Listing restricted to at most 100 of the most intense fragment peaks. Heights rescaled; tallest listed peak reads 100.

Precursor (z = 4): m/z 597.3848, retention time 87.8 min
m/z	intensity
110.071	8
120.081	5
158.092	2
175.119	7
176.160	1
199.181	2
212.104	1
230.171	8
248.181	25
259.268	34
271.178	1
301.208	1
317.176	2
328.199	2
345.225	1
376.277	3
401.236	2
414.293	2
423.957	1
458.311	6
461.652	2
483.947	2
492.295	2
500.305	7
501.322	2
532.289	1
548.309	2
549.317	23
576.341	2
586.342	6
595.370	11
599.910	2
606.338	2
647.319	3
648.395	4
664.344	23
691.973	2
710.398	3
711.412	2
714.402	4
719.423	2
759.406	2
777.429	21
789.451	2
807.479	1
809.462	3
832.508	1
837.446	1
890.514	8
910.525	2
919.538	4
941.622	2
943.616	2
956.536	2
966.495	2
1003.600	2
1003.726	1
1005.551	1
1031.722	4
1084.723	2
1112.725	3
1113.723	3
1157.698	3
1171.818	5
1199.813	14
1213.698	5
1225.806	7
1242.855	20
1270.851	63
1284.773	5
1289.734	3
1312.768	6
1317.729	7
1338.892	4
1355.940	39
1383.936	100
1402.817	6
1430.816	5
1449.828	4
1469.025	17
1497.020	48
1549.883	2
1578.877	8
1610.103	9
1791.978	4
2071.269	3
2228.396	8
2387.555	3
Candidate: (tmt)-SK(tmt)K(tmt)PAALIILDGFGLR
Conf.: confident
Calculated mass: 2385.5080 Da; Mass error: +0.9 ppm; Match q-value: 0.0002; Protein match: 2,3-bisphosphoglycerate-independent phosphoglycerate mutase (gpmI, P39773); Precursor neutral mass: 2385.510 Da
Fragment matches:
mz,ion
120.081,immonium F
158.092,y1-NH3
175.119,y1
230.171,whole tag
271.178,y2-NH3
328.199,y3-NH3
345.225,y3
492.295,y4
532.289,y5-NH3
549.317,y5
647.319,y6-NH3
664.344,y6
777.429,y7
890.514,y8
1003.600,y9
1003.726,a3
1031.722,b3
1171.818,a5
1199.813,b5
1242.855,a6
1270.851,b6
1355.940,a7
1383.936,b7
1469.025,a8
1497.020,b8
1610.103,b9

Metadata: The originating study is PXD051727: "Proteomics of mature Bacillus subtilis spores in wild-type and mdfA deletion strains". Species sampled: Bacillus subtilis PY79. Sample details: strain: PY79; material: mature spores; extract: high pH reversed-phase peptide fraction; fraction: 8. For digestion, trypsin was used. These spectra were measured on Orbitrap Fusion.